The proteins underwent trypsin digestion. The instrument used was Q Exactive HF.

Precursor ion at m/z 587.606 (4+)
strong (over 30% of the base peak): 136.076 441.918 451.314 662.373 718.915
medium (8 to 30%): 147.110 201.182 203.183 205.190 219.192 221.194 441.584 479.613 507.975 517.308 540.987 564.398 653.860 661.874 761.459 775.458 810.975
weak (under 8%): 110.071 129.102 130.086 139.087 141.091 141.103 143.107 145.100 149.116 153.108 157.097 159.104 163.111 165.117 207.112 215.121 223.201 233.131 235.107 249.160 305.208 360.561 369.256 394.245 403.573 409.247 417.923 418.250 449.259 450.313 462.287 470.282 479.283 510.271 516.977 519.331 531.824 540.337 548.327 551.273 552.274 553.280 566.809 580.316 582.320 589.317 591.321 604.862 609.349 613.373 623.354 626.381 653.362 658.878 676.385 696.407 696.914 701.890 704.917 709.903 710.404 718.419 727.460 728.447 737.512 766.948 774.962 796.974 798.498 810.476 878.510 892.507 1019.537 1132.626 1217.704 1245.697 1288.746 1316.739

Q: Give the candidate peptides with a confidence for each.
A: [+304.2054]-K[+304.2054]GEREDLIAYLK[+304.2054]
P(correct): 99%

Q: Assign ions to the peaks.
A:
Imm-Y	136.076
internal AY-CO	207.112
internal AY	235.107
tag ion	305.208
b4^3	360.561
b1^2	369.256
b5^3	403.573
b6^3	441.918
y1	451.314
b3^2	462.287
b7^3	479.613
b8^3	517.308
b4-NH3^2	531.824
b4^2	540.337
b9^3	540.987
y2	564.398
b5^2	604.862
b6-H2O^2	653.362
b6-NH3^2	653.860
b6^2	662.373
b7-H2O^2	709.903
b7-NH3^2	710.404
b7^2	718.915
y3	727.460
b1	737.512
b8-NH3^2	766.948
b8^2	775.458
y4	798.498
b9^2	810.975
b10^2	892.507

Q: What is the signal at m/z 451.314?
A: The identity of the m/z 451.314 peak is y1: the last residue (K), charge 1+.

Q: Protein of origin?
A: Cytochrome c (CYCS, P62894, Bos taurus), residues 89 to 100 (shared; other genes: 8).

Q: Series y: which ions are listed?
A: y1, y2, y3 and y4.

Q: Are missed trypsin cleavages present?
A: The missed-cleavage count is 2, with no cut after K1 and R4.